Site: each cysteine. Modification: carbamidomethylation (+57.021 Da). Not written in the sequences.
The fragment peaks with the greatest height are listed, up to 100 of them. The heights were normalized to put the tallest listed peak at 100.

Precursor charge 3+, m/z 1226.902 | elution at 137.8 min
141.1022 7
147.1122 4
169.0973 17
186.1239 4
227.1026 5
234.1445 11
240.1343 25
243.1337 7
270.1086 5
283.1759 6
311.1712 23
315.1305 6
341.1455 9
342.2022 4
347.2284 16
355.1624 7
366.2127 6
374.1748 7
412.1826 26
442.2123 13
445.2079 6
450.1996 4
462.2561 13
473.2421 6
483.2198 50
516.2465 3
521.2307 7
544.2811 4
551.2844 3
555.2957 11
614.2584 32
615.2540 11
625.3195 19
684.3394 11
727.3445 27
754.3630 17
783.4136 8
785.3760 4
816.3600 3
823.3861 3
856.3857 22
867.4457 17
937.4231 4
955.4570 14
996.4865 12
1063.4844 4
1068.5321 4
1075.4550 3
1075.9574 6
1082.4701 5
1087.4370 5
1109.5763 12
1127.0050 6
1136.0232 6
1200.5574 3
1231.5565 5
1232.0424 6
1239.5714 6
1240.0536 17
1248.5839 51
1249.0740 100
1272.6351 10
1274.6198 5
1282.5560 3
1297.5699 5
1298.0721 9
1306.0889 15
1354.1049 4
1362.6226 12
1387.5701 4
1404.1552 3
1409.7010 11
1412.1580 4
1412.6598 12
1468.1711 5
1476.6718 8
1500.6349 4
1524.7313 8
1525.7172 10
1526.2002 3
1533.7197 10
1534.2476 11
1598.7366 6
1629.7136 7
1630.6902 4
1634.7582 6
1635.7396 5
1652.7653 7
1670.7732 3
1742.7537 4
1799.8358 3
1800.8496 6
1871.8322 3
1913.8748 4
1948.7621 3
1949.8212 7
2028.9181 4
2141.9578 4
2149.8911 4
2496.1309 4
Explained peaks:
ion	m/z
PA-CO internal	141.10
y1	147.11
PA internal	169.10
PE internal	227.10
y2	234.14
PAA internal	240.13
LE internal	243.13
b3	270.11
PAAA internal	311.17
b4	341.15
LEV internal	342.20
y3	347.23
PEQ internal	355.16
MLE internal	374.17
b5	412.18
PAAAM internal	442.21
AMLE internal	445.21
y4	462.26
MLEV internal	473.24
b6	483.22
y9²⁺	555.30
b7	614.26
y5	625.32
b8	727.34
y6	754.36
b9	856.39
y7	867.45
b10	955.46
y8	996.49
b11	1068.53
y9	1109.58
y18-NH3²⁺	1127.01
y20-H2O²⁺	1239.57
y20-NH3²⁺	1240.05
y20²⁺	1248.58
y10	1272.64
y21-NH3²⁺	1297.57
y21-NH3²⁺ 13C	1298.07
y21²⁺	1306.09
y22-NH3²⁺	1354.10
y22²⁺	1362.62
y11	1409.70
y23²⁺	1412.16
y23²⁺ 13C	1412.66
y24-NH3²⁺	1468.17
y24²⁺	1476.67
y12	1524.73
y26²⁺	1598.74
y13-NH3	1635.74
y13	1652.77
y14	1799.84
y14 13C	1800.85
y15	1913.87
y17	2141.96
y20	2496.13
Candidates:
* GDPAAAMLEVLDPEQNNNFQDHYLELEYDLSK [0.99]
Calculated monoisotopic mass: 3677.6832 Da
Bond coverage: 26 of 31
Source protein: Lon protease (lon, A0A161PEK6)
Residues whose order the peaks leave open: G1-P3, P13-Q15

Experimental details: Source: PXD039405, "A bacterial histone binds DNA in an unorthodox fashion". Recorded for this sample: organism: Bdellovibrio bacteriovorus; material: cells; extract: whole cell extract; method: Q Exactive, HCD, 120 min gradient. Digestion enzyme: trypsin. Peptide fragmentation: HCD.